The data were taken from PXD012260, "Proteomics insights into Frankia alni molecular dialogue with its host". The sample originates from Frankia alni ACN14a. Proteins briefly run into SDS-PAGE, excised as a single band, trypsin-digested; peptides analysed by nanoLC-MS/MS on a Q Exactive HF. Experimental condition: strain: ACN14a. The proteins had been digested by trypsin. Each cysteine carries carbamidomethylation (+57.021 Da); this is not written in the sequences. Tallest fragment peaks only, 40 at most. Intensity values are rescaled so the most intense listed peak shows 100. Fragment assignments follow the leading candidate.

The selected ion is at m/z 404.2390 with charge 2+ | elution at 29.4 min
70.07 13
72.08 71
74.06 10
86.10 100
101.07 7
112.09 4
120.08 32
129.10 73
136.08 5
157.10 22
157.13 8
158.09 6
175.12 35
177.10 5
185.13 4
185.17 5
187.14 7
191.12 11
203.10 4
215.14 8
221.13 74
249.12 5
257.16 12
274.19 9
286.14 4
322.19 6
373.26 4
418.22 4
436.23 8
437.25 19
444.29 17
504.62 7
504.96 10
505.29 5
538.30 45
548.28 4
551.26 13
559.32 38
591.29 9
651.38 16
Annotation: 175.12 (y1 +R); 274.19 (y2 +V); 437.25 (y3 +Y); 538.30 (y4 +T); 651.38 (y5 +I); 157.10 (b2 +GV); 158.09 (y1-NH3); 257.16 (y2-NH3); 129.10 (a2); 187.14 (internal IT-CO); 215.14 (internal IT); 72.08 (imm(V)); 74.06 (imm(T)); 86.10 (imm(L/I)); 112.09 (imm(R-NH3)); 136.08 (imm(Y))
ID: GVITYVR
Conf.: confident
PTMs: none
Monoisotopic mass: 806.4650 Da
Precursor error: -2.0 ppm
Share of listed intensity explained: 60%
Bond coverage: 5 of 6
Neutral mass: 806.463 Da